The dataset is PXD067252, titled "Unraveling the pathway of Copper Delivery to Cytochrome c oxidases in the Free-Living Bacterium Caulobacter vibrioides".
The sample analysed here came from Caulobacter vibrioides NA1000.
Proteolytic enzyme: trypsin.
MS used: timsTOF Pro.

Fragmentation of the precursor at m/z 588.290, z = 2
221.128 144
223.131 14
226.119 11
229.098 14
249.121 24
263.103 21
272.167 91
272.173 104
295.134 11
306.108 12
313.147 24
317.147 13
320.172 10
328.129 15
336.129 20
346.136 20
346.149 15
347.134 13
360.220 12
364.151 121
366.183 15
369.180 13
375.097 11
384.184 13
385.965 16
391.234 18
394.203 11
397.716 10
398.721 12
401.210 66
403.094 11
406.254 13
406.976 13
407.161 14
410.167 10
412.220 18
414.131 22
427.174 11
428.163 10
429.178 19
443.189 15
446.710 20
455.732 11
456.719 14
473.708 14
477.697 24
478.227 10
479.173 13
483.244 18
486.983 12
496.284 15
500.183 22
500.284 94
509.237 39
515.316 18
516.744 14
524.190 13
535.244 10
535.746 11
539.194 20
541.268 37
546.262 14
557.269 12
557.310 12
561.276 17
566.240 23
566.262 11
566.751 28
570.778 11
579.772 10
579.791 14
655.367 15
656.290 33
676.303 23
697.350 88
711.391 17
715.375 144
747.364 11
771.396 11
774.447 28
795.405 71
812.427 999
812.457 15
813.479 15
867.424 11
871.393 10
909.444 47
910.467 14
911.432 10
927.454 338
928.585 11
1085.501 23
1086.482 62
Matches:
1. TFDPQSVEPR (near certain)
Modifications: none | Intensity explained: 60% | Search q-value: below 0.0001 | From protein: Valine--tRNA ligase (valS, Q9A8N3) | Position in protein: 5-14 | Measured neutral mass: 1174.565 Da | Residues the ladder does not order: T1-F2, Q5-S6, V7-E8, P9-R10
Ions assigned:
a(2): 221.128
internal-PQ: 226.119
b(2): 249.121
internal-FD: 263.103
y(2): 272.173
b(3): 364.151
y(3)-17: 384.184
y(7)-18^2: 397.716
internal-PQSV: 412.220
b(4)-18: 443.189
y(4): 500.284
precursor-17^2: 579.772
y(6): 715.375
y(7)-17: 795.405
y(7): 812.427
y(8)-18: 909.444
y(8): 927.454